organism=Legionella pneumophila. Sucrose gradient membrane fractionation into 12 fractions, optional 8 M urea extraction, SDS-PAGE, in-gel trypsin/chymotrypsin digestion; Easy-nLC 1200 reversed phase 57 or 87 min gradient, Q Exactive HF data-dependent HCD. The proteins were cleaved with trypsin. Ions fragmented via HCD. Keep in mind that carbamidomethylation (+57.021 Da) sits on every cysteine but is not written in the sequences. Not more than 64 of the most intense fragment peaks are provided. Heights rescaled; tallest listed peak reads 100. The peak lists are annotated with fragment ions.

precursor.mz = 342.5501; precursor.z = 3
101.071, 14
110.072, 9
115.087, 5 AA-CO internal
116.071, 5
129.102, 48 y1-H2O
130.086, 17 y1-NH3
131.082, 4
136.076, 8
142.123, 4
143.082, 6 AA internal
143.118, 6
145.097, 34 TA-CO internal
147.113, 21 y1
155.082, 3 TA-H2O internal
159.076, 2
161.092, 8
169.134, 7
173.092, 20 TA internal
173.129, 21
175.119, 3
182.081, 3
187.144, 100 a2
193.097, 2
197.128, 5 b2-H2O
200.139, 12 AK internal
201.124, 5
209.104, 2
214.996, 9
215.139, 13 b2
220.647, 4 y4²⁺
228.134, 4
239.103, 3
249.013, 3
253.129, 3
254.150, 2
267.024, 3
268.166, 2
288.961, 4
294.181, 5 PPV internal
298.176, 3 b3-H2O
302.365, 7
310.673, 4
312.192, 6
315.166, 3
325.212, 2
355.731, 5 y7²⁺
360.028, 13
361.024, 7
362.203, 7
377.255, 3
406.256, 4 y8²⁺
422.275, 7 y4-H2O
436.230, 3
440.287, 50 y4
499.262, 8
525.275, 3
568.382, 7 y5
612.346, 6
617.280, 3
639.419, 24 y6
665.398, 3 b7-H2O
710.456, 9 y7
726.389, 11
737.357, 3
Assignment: TLTAAKPPVK (99%)
Mods: none | Formula: C47H84N12O13 | Theoretical neutral mass: 1024.6281 Da | Mass error: +0.4 ppm | Bonds covered: 6 of 9 | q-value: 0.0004 | Protein: SPOR domain-containing protein (JBJ86_01950, A0AAN5PH53) | Location: 140-149 | Order taken from the database: T1-L2, P7-V9